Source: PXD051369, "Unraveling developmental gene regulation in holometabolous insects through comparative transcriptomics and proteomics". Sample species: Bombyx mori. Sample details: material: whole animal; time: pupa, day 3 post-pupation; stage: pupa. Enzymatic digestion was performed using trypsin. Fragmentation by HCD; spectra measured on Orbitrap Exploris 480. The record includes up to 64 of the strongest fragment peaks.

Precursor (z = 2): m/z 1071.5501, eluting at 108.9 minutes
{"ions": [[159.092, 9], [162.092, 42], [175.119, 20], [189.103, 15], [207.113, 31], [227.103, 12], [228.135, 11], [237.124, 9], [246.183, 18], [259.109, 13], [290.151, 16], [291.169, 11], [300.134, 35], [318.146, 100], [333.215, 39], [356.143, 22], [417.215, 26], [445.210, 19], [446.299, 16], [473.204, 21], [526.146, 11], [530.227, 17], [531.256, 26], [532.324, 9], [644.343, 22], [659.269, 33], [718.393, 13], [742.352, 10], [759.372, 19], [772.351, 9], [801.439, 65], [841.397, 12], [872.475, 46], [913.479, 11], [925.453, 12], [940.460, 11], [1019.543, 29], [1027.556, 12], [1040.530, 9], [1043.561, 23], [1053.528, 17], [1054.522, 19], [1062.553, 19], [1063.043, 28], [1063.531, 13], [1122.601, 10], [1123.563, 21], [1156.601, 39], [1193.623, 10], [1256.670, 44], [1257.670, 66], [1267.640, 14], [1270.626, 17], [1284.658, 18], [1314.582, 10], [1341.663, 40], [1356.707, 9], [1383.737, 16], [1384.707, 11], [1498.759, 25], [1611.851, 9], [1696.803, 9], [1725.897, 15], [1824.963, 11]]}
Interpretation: [Acetyl]-FQVNLDVQHFAPEEISVK
Estimated probability: 0.70
Alternatives: none
Neutral mass: 2141.086 Da
Labelled peaks: 162.092 a1, 227.103 internal PE, 228.135 internal QV, 246.183 y2, 290.151 a2, 300.134 b2-18, 318.146 b2, 333.215 y3, 417.215 b3, 445.210 internal FAPE, 446.299 y4, 531.256 b4, 644.343 b5, 759.372 b6, 801.439 y7, 872.475 y8, 1019.543 y9, 1062.553 precursor-18^2, 1063.043 precursor-17^2, 1123.563 b9, 1156.601 y10, 1267.640 y11-17, 1270.626 b10, 1284.658 y11, 1341.663 b11, 1383.737 y12, 1498.759 y13, 1611.851 y14, 1696.803 b14, 1725.897 y15, 1824.963 y16